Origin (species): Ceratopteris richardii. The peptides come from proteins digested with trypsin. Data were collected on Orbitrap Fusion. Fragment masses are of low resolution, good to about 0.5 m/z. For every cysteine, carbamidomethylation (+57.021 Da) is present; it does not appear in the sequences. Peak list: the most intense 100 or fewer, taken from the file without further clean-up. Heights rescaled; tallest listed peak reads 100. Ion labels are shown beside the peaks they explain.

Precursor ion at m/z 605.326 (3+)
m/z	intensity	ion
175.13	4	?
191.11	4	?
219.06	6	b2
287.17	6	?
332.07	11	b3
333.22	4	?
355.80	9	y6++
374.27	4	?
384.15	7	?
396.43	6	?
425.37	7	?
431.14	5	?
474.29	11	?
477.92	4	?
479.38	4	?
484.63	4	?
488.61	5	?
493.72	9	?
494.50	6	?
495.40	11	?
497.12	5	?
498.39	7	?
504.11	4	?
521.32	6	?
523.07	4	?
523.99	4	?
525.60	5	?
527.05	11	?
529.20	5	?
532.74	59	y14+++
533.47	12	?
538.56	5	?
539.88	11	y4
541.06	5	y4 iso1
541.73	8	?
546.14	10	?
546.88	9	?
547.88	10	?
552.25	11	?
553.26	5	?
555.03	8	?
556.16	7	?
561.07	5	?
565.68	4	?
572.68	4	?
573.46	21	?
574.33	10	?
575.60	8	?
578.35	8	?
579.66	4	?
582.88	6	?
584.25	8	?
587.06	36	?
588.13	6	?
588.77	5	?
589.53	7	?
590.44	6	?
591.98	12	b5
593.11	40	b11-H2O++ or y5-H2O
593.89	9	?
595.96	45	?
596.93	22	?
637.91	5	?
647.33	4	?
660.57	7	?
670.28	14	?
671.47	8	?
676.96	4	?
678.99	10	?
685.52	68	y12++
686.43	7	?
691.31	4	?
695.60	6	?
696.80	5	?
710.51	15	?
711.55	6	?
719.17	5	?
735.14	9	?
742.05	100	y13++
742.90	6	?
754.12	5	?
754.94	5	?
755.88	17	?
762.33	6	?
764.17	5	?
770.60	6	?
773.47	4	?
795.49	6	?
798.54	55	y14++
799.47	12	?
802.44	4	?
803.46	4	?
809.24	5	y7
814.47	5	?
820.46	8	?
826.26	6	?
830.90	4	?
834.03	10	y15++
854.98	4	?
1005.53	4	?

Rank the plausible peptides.
FAILM[Oxidation]EVQGVVADLHR, probability 99%